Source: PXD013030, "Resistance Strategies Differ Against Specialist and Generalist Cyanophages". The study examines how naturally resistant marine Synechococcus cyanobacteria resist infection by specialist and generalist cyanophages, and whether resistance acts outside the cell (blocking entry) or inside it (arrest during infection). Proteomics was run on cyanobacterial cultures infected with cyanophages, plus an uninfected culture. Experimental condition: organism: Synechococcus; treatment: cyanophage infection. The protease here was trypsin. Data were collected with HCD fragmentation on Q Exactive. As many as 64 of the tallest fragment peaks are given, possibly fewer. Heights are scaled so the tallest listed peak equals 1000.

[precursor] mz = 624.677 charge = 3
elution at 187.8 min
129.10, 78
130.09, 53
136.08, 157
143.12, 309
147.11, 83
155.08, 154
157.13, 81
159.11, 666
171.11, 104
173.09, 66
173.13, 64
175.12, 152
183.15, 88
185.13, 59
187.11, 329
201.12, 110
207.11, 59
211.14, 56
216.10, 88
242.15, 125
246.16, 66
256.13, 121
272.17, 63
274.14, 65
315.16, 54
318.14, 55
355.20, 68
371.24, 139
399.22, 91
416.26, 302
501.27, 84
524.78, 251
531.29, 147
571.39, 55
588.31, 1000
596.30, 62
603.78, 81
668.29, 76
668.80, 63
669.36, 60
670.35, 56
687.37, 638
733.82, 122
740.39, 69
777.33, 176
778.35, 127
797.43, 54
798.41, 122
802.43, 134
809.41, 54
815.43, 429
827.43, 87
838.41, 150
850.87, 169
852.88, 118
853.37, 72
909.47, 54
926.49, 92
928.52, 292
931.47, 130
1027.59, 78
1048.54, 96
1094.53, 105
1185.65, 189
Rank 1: SVSVTNVGTVLQVGDGIAR
Estimated probability: 0.99
PTMs: none; Formula: C79H138N24O28; Bond coverage: 10 of 18; Neutral mass: 1871.009 Da
Peaks accounted for: 143.12 (internal-GI-CO) | 157.13 (internal-IA-CO) | 159.11 (a2) | 171.11 (internal-GI) | 173.13 (internal-VT-CO) | 175.12 (y1) | 185.13 (internal-IA) | 187.11 (b2) | 201.12 (internal-VT) | 216.10 (internal-TN) | 242.15 (internal-LQ) | 246.16 (y2) | 256.13 (b3-H2O) | 274.14 (b3) | 315.16 (internal-VTN) | 355.20 (b4-H2O) | 399.22 (y8-H2O 2+) | 416.26 (y4) | 531.29 (y5) | 797.43 (y8-H2O) | 798.41 (y8-NH3) | 815.43 (y8) | 827.43 (b9-H2O) | 926.49 (b10-H2O) | 928.52 (y9) | 1027.59 (y10) | 1185.65 (b12)